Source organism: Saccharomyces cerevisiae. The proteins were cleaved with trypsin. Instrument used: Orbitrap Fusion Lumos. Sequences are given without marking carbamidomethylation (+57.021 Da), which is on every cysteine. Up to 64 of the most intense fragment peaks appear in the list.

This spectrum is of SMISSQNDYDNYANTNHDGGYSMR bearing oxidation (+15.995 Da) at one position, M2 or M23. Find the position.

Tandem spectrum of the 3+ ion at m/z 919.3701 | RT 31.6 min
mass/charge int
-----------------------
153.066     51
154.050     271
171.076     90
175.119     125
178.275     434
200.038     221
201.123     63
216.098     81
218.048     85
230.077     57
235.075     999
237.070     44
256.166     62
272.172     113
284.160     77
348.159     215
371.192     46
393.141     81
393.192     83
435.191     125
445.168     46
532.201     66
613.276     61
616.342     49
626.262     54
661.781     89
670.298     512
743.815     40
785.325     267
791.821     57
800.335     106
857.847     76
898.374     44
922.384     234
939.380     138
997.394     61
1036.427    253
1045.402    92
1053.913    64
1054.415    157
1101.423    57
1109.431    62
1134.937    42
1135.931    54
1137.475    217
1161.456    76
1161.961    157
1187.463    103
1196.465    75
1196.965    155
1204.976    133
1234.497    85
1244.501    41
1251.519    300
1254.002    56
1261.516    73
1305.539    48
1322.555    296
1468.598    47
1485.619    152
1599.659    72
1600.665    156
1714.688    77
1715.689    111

Evidence: b2 at 235.075, y6 at 670.298 and y11 at 1251.519. Fits M2. Does not fit M23. Modification site M2, peptide SM[Oxidation]ISSQNDYDNYANTNHDGGYSMR.

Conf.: 99%
Fragment ions: y1 = 175.12 | y3 = 393.19 | y5 = 613.28 | y6 = 670.30 | y7 = 785.33 | y8 = 922.38 | y9 = 1036.43 | y10 = 1137.48 | y11 = 1251.52 | y11++ = 626.26 | y12 = 1322.56 | y12++ = 661.78 | y13 = 1485.62 | y14 = 1599.66 | y14++ = 800.34 | y15 = 1714.69 | y15++ = 857.85 | y16++ = 939.38 | y18++ = 1053.91 | y20++ = 1161.46 | y21++ = 1204.98 | y22++ = 1261.52 | b2 = 235.08 | b3 = 348.16 | b4 = 435.19 | y11-NH3 = 1234.50 | y12-NH3 = 1305.54 | y13-NH3 = 1468.60 | y14-NH3++ = 791.82 | y18-NH3++ = 1045.40 | y19-NH3++ = 1109.43 | y21-NH3++ = 1196.47 | b2-CH4SO = 171.08 | b3-CH4SO = 284.16 | b4-CH4SO = 371.19 | IS internal = 201.12 | SQ internal = 216.10 | ND internal = 230.08 | NDY internal = 393.14 | SQND internal = 445.17 | y18++ 13C = 1054.42 | y20++ 13C = 1161.96 | y21-NH3++ 13C = 1196.97 | y15 13C = 1715.69